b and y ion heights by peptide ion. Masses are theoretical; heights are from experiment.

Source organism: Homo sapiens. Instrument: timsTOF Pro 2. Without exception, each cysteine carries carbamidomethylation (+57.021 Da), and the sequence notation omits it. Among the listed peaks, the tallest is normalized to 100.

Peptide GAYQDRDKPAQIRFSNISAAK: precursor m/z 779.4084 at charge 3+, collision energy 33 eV
289.187 (100) (y3)
535.215 (39) (b5)
553.819 (50) (y10++)
617.849 (84) (y11++)
691.316 (77) (b6)
765.941 (68) (y14++)
806.343 (50) (b7)
981.003 (87) (b17++)
1024.519 (68) (b18++)
1060.038 (48) (b19++)
1095.556 (67) (b20++)
1102.528 (6) (b10)
1104.580 (32) (y19++)

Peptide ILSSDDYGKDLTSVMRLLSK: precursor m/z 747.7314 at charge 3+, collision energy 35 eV
227.175 (5) (b2)
234.145 (16) (y2)
314.207 (13) (b3)
347.229 (5) (y3)
460.313 (9) (y4)
467.281 (10) (y8++)
490.240 (2) (b9++)
516.266 (5) (b5)
517.805 (10) (y9++)
574.347 (8) (y10++)
616.414 (3) (y5)
631.293 (9) (b6)
631.860 (2) (y11++)
695.908 (6) (y12++)
724.419 (21) (y13++)
747.455 (11) (y6)
747.870 (15) (b14++)
794.357 (6) (b7)
805.950 (10) (y14++)
846.523 (4) (y7)
863.464 (8) (y15++)
891.441 (6) (b16++)
920.977 (21) (y16++)
933.555 (14) (y8)
947.983 (7) (b17++)
964.493 (11) (y17++)
979.473 (6) (b9)
1004.525 (9) (b18++)
1008.009 (100) (y18++)
1034.603 (4) (y9)
1048.041 (7) (b19++)
1064.551 (9) (y19++)
1094.500 (4) (b10)
1147.687 (6) (y10)
1207.584 (3) (b11)
1262.714 (8) (y11)
1447.830 (2) (y13)

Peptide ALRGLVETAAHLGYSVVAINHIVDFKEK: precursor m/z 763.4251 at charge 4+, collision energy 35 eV
456.269 (82) (b9++)
551.319 (40) (y4)
560.317 (55) (b11++)
610.404 (45) (b6)
616.859 (59) (b12++)
645.370 (100) (b13++)
666.346 (47) (y5)
739.446 (18) (b7)
765.414 (97) (y6)
770.418 (75) (b15++)
819.952 (49) (b16++)
869.486 (39) (b17++)
878.498 (93) (y7)
905.005 (49) (b18++)
909.991 (66) (y16++)
911.531 (63) (b9)
961.547 (59) (b19++)
966.533 (99) (y17++)
982.568 (31) (b10)
1015.557 (50) (y8)
1018.568 (61) (b20++)
1070.581 (45) (y19++)
1129.600 (62) (y9)
1232.711 (34) (b12)
1242.684 (40) (y10)
1313.721 (23) (y11)

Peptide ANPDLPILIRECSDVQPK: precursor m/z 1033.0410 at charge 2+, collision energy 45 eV
244.166 (100) (y2)
283.140 (40) (b3)
471.293 (61) (y4)
511.251 (39) (b5)
833.382 (37) (y7)
834.472 (61) (b8)
1594.789 (46) (b14)

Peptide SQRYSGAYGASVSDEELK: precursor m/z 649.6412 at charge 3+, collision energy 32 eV
216.098 (64) (b2)
518.282 (45) (y4)
599.285 (38) (y11++)
622.294 (49) (b5)
633.309 (49) (y5)
679.316 (41) (b6)
715.321 (54) (b14++)
720.341 (93) (y6)
750.353 (100) (b7)
819.409 (28) (y7)
906.441 (51) (y8)
913.416 (28) (b8)
930.442 (55) (y17++)
970.438 (58) (b9)
977.479 (22) (y9)
1034.500 (50) (y10)
1041.475 (17) (b10)
1128.507 (27) (b11)
1197.563 (18) (y11)
1575.717 (5) (y15)

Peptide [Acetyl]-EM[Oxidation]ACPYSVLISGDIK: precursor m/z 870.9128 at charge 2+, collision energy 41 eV
432.245 (34) (y4)
519.277 (100) (y5)
550.164 (28) (b4)
632.361 (43) (y6)
745.445 (63) (y7)
844.514 (47) (y8)
897.312 (25) (b7)
931.546 (22) (y9)
996.380 (29) (b8)
1109.464 (26) (b9)
1222.548 (26) (b10)
1309.580 (15) (b11)

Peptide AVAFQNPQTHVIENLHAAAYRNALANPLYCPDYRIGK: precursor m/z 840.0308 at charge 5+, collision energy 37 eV
242.150 (48) (b3)
389.218 (51) (b4)
424.735 (90) (y7++)
504.750 (43) (y8++)
586.282 (37) (y9++)
597.307 (46) (b11++)
631.320 (27) (b6)
636.383 (63) (y5)
691.350 (51) (y11++)
751.410 (25) (y6)
840.432 (4) (y14++)
848.462 (100) (y7)
875.951 (38) (y15++)
957.479 (55) (b9)
1008.493 (46) (y8)
1171.556 (32) (y9)
1199.110 (36) (y21++)
1267.640 (33) (y22++)
1315.683 (20) (b24++)
1324.182 (32) (y23++)
1381.693 (20) (y11)

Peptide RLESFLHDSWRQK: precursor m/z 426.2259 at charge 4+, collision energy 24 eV
270.192 (40) (b2)
352.696 (67) (y5++)
399.235 (29) (b3)
478.738 (67) (y7++)
486.267 (42) (b4)
535.281 (55) (y8++)
608.815 (10) (y9++)
633.336 (100) (b5)
652.331 (51) (y10++)
704.384 (54) (y5)
716.852 (55) (y11++)
746.420 (78) (b6)
819.411 (52) (y6)
956.470 (39) (y7)
1069.554 (40) (y8)

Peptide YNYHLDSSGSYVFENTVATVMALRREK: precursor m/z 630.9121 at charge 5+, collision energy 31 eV
278.114 (28) (b2)
386.743 (30) (y6++)
432.257 (26) (y3)
441.177 (20) (b3)
447.193 (25) (b7++)
501.797 (27) (y8++)
519.220 (32) (b9++)
552.321 (28) (y9++)
562.736 (29) (b10++)
578.236 (19) (b4)
587.840 (100) (y10++)
588.358 (39) (y4)
637.374 (50) (y11++)
644.267 (43) (b11++)
687.898 (80) (y12++)
691.320 (24) (b5)
693.802 (49) (b12++)
701.442 (17) (y5)
744.919 (71) (y13++)
806.347 (16) (b6)
809.441 (82) (y14++)
882.975 (42) (y15++)
888.879 (14) (b15++)
893.379 (36) (b7)
932.509 (29) (y16++)
980.411 (16) (b8)
1002.588 (9) (y8)
1037.432 (55) (b9)
1124.464 (30) (b10)
1124.513 (16) (b20++)
1225.552 (9) (b22++)
1287.528 (22) (b11)
1386.596 (13) (b12)